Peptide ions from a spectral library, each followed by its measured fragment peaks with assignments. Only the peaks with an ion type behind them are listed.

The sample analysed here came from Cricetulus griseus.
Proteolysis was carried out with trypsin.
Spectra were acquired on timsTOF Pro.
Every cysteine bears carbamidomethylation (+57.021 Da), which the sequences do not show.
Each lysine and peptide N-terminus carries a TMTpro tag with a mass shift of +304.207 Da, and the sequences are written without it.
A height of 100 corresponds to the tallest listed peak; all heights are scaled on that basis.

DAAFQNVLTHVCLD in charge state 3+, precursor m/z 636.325
110.072	53	imm. H
120.082	100	imm. F
239.112	6	int. TH
352.196	5	int. LTH
420.239	11	b1+
491.276	26	b2+
534.317	11	a3+
562.312	58	b3+
643.280	5	y5+
681.386	10	a4+
709.379	23	b4+
837.444	7	b5+
951.481	6	b6+
Certainty: almost certain